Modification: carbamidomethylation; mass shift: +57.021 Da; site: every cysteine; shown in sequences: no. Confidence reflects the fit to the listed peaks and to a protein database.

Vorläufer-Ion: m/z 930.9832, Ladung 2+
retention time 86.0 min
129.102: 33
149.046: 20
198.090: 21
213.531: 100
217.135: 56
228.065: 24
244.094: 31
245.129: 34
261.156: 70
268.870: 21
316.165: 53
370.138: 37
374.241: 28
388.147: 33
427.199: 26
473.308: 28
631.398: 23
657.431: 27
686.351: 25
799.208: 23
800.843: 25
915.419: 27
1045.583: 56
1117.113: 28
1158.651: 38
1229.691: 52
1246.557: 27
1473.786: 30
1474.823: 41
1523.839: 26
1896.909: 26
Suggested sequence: QDGSPFAIEQMK(+56.03)VINK (confidence 90%)
Formula: C82H133N21O26S; Precursor mass error: +3.6 ppm; Share of listed intensity explained: 47%; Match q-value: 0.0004; Source protein: 3-hydroxyisobutyryl-CoA hydrolase, mitochondrial (Hibch, Q8QZS1); Neutral mass: 1859.952 Da; Order taken from the database: Q1-D2, G3-S4, P5-F6, E9-M11, N15-K16
What each peak is:
129.102: 33 (y1-H2O)
149.046: 20 (unassigned)
198.090: 21 (unassigned)
213.531: 100 (unassigned)
217.135: 56 (unassigned)
228.065: 24 (unassigned)
244.094: 31 (b2)
245.129: 34 (unassigned)
261.156: 70 (y2)
268.870: 21 (unassigned)
316.165: 53 (internal PFA)
370.138: 37 (b4-H2O)
374.241: 28 (y3)
388.147: 33 (b4)
427.199: 26 (unassigned)
473.308: 28 (y4)
631.398: 23 (unassigned)
657.431: 27 (y5)
686.351: 25 (internal PFAIEQ)
799.208: 23 (unassigned)
800.843: 25 (unassigned)
915.419: 27 (unassigned)
1045.583: 56 (y8)
1117.113: 28 (unassigned)
1158.651: 38 (y9)
1229.691: 52 (y10)
1246.557: 27 (unassigned)
1473.786: 30 (unassigned)
1474.823: 41 (unassigned)
1523.839: 26 (unassigned)
1896.909: 26 (unassigned)

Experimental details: The material is from Mus musculus. Recorded for this sample: strain: 3T3-L1; material: differentiating adipocyte cells; extract: acetyl-lysine peptide immunoaffinity enrichment. Enzymatic digestion was performed using trypsin. Acquisition was done on Q Exactive HF.